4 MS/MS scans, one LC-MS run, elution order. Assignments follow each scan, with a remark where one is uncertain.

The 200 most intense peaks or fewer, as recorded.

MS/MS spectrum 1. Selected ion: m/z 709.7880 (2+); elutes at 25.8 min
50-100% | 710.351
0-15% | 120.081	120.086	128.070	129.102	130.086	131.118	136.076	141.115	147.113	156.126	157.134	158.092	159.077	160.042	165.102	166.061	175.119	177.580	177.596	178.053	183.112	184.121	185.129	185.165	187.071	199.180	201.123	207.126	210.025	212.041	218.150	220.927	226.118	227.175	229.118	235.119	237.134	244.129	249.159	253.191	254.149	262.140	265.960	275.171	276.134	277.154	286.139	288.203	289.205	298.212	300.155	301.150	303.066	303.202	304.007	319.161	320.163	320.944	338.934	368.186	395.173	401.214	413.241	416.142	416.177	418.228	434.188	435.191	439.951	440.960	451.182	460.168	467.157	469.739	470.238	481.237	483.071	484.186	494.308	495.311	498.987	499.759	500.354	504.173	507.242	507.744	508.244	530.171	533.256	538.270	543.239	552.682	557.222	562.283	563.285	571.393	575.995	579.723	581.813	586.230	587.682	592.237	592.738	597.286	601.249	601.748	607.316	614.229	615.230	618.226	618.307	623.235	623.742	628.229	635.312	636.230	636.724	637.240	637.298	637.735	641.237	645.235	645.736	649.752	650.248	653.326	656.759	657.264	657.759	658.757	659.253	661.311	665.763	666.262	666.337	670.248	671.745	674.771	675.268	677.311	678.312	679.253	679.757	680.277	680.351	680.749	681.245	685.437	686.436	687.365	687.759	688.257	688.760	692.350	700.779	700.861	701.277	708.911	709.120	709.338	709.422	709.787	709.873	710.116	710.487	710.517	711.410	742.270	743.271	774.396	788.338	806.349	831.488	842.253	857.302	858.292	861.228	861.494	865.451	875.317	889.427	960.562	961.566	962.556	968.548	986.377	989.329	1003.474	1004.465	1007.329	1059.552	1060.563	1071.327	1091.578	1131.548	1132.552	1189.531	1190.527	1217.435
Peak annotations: y1 +K at 147.113; y2 +D at 262.140; y3 +G at 319.161; y4 +D at 434.188; y5 +K at 562.283; y6 +D at 677.311; b2 +AL at 185.129; b3 +L at 298.212; b4 +D at 413.241; b6 +FE[+52.9115] at 742.270; y1-H2O at 129.102; y1-NH3 at 130.086; y2-H2O at 244.129; y3-H2O at 301.150; y4-H2O at 416.177; b8-H2O++ at 484.186; a2 at 157.134; p-H2O++ at 700.779; p-NH3++ at 701.277; p++ at 709.787; F immonium at 120.081; y3 M+1 at 320.163; y4 M+1 at 435.191; y5 M+1 at 563.285; y6 M+1 at 678.312
Shortlist: {"ALLDFEDKDGDK with an iron(III) ion in place of three protons (+52.911 Da); the site is not settled": "90%"}
Measured neutral mass: 1417.561 Da

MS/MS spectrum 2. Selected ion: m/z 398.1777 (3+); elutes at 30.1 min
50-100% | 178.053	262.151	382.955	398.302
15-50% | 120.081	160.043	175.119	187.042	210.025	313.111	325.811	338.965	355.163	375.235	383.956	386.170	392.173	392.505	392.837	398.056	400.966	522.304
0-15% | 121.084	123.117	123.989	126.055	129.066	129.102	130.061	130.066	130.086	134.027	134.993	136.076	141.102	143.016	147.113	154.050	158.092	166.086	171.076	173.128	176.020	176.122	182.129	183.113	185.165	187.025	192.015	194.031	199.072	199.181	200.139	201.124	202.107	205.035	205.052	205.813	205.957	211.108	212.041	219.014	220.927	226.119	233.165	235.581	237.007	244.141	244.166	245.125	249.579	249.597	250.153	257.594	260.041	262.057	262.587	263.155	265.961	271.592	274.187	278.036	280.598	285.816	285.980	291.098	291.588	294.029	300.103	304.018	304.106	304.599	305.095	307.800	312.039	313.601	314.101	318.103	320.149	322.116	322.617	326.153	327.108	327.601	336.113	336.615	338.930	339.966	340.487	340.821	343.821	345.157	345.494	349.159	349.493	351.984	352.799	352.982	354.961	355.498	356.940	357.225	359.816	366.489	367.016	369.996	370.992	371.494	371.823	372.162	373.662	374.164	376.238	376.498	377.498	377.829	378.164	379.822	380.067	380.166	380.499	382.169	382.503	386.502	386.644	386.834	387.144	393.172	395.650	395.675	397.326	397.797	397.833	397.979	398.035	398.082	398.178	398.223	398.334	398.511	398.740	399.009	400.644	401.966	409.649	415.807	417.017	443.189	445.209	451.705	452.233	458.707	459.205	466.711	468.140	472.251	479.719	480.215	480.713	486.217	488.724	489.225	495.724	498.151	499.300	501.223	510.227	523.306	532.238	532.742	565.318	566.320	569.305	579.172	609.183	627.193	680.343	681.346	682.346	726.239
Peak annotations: y1 +R at 175.119; y2 +S at 262.151; y3 +I at 375.235; y4 +F at 522.304; y6++ +TE[+37.9469] at 395.675; y7++ +V at 445.209; y8++ +S at 488.724; y8+++ at 326.153; y9++ +S at 532.238; y9+++ at 355.163; y1-NH3 at 158.092; y2-H2O at 244.141; y2-NH3 at 245.125; y3-H2O at 357.225; y8-H2O++ at 479.719; y8-NH3++ at 480.215; b2-H2O at 199.072; b5-H2O at 486.217; p-H2O+++ at 392.173; p+++ at 398.178; F immonium at 120.081; F immonium M+1 at 121.084; y1 M+1 at 176.122; y2 M+1 at 263.155; y9+++ M+1 at 355.498; y3 M+1 at 376.238; p-H2O+++ M+1 at 392.505; p-H2O+++ M+2 at 392.837; p-H2O+++ M+3 at 393.172; y8-NH3++ M+1 at 480.713; y8++ M+1 at 489.225; y4 M+1 at 523.306; y9++ M+1 at 532.742
Shortlist: {"ESSVTEFISR plus a calcium ion in place of two protons (+37.947 Da), site not determined": "90%"}
Measured neutral mass: 1191.511 Da

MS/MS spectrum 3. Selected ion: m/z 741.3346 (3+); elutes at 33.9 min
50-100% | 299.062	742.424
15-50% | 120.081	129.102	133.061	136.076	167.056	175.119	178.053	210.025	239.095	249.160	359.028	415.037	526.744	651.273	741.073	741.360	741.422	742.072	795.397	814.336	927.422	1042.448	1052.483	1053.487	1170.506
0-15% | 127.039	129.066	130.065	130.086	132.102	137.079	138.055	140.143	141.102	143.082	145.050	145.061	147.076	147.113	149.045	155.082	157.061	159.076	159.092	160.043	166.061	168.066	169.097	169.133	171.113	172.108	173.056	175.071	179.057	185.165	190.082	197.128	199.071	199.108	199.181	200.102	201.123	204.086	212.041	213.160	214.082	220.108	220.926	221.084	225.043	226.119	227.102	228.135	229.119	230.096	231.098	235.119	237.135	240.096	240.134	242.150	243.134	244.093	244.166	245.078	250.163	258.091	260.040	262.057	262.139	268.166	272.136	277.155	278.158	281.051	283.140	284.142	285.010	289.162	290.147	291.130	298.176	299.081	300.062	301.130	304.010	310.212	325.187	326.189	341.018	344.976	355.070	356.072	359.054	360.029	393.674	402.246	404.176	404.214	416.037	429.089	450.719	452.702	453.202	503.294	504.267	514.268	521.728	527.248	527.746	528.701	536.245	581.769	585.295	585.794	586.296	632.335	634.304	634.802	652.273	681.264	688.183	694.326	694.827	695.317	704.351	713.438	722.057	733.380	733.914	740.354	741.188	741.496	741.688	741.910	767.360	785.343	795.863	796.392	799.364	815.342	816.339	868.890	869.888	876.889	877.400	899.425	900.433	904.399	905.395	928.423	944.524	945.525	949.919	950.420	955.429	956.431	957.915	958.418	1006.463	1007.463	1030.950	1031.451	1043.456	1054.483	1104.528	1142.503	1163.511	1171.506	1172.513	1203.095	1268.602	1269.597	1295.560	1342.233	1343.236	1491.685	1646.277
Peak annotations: y1 +R at 175.119; y2 +N at 289.162; y3 +I at 402.246; y4 +T at 503.294; y5 +E at 632.335; y6 +Y at 795.397; y7 +C[+57.0215] at 955.429; y8 +P at 1052.483; y8++ at 526.744; y10 +DQ at 1295.560; b4 at 536.245; b5 +D at 651.273; b6 +Y at 814.336; b7 +L at 927.422; b8 +D at 1042.448; b8++ at 521.728; b9 +Q at 1170.506; y2-NH3 at 272.136; y9-NH3 at 1163.511; y9-H2O++ at 581.769; a7 at 899.425; Y immonium at 136.076; Y immonium M+1 at 137.079; y8++ M+1 at 527.248; y8++ M+2 at 527.746; b5 M+1 at 652.273; b6 M+1 at 815.342; b6 M+2 at 816.339; a7 M+1 at 900.433; b7 M+1 at 928.423; y7 M+1 at 956.431; b8 M+1 at 1043.456; y8 M+1 at 1053.487; y8 M+2 at 1054.483; b9 M+1 at 1171.506; b9 M+2 at 1172.513
Shortlist: {"YRTDDYLDQPC[+57.0215]YETINR": "99%"}
Formula: C95H140N26O34S | Calculated monoisotopic mass: 2220.9746 Da | Measured neutral mass: 2220.982 Da

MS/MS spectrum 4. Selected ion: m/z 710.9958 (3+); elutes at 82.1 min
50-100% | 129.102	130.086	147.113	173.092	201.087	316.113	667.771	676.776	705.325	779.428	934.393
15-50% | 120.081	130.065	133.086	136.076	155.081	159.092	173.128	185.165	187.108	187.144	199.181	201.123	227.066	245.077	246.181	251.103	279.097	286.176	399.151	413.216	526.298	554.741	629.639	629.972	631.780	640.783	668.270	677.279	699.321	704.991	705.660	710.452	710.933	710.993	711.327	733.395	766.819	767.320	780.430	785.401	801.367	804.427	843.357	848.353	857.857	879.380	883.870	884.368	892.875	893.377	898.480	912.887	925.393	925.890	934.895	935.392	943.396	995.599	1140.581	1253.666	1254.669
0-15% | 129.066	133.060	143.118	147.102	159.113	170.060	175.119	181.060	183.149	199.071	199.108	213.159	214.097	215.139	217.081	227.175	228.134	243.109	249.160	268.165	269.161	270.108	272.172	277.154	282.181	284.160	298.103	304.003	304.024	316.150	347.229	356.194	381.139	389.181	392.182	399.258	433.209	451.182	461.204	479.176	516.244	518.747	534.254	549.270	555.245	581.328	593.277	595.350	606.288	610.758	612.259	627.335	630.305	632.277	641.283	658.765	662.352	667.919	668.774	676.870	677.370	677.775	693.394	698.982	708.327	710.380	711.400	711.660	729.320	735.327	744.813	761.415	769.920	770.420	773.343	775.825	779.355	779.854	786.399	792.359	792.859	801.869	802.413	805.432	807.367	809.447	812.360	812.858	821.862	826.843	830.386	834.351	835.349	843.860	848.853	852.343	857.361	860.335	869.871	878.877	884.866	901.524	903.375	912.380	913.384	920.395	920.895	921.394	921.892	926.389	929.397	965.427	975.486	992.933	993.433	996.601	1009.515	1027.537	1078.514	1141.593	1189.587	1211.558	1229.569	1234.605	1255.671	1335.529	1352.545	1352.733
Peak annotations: y1 +K at 147.113; y2 +V at 246.181; y3 +T at 347.229; y5 +YA at 581.328; y7 +PT at 779.428; y11 at 1229.569; y12++ +W at 708.327; y13++ +W at 801.367; y16+++ +ATI at 629.639; b2 +ED at 245.077; b3 +A at 316.113; b11 at 1352.545; y1-H2O at 129.102; y1-NH3 at 130.086; y4-NH3++ at 201.123; y7-H2O at 761.415; y11-H2O at 1211.558; y11-H2O++ at 606.288; y12-H2O++ at 699.321; y13-H2O++ at 792.359; b2-H2O at 227.066; b3-H2O at 298.103; b4-H2O at 399.151; a2 at 217.081; p-H2O+++ at 704.991; p+++ at 710.993; internal-ATI-H2O at 268.165; internal-ATI at 286.176; internal-PTYA at 433.209; internal-PTYAT at 534.254; Y immonium at 136.076; W immonium at 159.092; y16+++ M+1 at 629.972; y16+++ M+2 at 630.305; p-H2O+++ M+1 at 705.325; p-H2O+++ M+2 at 705.660; p+++ M+1 at 711.327; p+++ M+2 at 711.660; y7 M+1 at 780.430; y13-H2O++ M+1 at 792.859; y13++ M+1 at 801.869
Shortlist: {"EDATIWWPLSDPTYATVK and a calcium ion in place of two protons (+37.947 Da), position not fixed by the fragments": "40%", "something unlisted": "60%"}
Measured neutral mass: 2129.966 Da

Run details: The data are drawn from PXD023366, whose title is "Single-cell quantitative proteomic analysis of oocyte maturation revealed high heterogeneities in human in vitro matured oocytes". The sample analysed here came from Homo sapiens. Recorded for this sample: material: oocyte (single cell); time: germinal vesicle stage; treatment: none (immature). The protease here was trypsin. Which instrument and fragmentation? Q Exactive HF and HCD.